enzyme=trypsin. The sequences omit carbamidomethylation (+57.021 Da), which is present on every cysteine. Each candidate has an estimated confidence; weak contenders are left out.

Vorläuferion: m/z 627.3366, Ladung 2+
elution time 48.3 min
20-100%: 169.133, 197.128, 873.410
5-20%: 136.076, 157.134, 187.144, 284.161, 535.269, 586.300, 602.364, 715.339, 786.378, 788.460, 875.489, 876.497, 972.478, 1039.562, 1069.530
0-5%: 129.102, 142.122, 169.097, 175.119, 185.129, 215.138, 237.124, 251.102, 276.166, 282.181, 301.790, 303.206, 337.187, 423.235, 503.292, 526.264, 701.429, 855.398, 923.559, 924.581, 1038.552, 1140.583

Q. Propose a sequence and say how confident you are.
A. LAPVSAEYFTR
Conf.: 0.90

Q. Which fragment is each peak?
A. immonium Y (136.08) | a2 (157.13) | int. AP (169.10) | int. PV-CO (169.13) | y1 (175.12) | b2 (185.13) | int. PV (197.13) | y2 (276.17) | b3 (282.18) | int. PVS (284.16) | y3 (423.24) | y9-H2O++ (526.26) | y9++ (535.27) | y4 (586.30) | y5 (715.34) | y6 (786.38) | y7-H2O (855.40) | y7 (873.41) | y8 (972.48) | y9 (1069.53)

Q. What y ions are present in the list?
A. y1, y2, y3, y4, y5, y6, y7, y8 and y9.

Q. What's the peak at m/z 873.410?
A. The ion y7 accounts for m/z 873.410: the last 7 residues (SAEYFTR), charge 1+.